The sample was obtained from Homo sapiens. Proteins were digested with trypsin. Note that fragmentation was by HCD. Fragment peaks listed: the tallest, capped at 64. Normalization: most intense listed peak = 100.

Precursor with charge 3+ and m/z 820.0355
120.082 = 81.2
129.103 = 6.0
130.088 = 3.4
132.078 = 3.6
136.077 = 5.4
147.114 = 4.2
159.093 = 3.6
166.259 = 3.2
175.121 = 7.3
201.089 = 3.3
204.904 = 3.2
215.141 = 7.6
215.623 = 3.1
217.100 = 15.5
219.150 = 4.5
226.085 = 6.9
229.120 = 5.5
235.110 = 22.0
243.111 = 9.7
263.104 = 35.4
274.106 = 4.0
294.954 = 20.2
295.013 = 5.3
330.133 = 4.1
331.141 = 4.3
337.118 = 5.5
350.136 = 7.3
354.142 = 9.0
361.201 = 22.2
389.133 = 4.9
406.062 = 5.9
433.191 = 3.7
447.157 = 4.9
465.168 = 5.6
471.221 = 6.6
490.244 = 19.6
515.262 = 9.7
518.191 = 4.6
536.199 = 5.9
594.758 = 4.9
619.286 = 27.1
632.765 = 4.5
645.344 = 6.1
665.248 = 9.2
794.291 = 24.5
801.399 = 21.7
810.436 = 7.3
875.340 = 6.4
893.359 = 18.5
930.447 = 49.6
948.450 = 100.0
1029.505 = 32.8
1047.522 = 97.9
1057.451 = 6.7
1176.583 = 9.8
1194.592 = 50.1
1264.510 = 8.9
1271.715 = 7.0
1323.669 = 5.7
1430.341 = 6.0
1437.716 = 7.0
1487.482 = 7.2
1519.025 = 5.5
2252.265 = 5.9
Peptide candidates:
1. FDSDAEEVENQFVESIEEWR, 0.99
Elemental formula: C107H152N26O41; Calculated mass: 2457.0608 Da; Precursor mass error: +9.7 ppm; Explained intensity: 79%; Bonds covered: 14 of 19; Source protein: 1-acylglycerol-3-phosphate O-acyltransferase ABHD5 (ABHD5, Q8WTS1); Protein positions: 120-139; Taxon: Homo sapiens; Order not fixed by the main ion series: F1-D2, E9-Q11, E14-I16
Peak identities: {"y7+": 948.45, "y8+": 1047.52, "F immonium": 120.08, "y9+": 1194.59, "y7-H2O+": 930.45, "b2+": 263.10, "y8-H2O+": 1029.51, "y4+": 619.29, "b7+": 794.29, "y2+": 361.20, "a2+": 235.11, "y6-H2O+": 801.40, "y3+": 490.24, "b8+": 893.36, "y9-H2O+": 1176.58, "internal NQ": 243.11, "y8-H2O++": 515.26, "b6+": 665.25, "b11+": 1264.51, "y1+": 175.12, "b3+": 350.14, "internal VENQ": 471.22, "b8-H2O+": 875.34, "b5+": 536.20, "b4+": 465.17, "internal EV": 229.12, "b4-H2O+": 447.16, "internal DSDA": 389.13, "b5-H2O+": 518.19, "internal AEE": 330.13, "internal SDA": 274.11, "W immonium": 159.09, "internal AE": 201.09}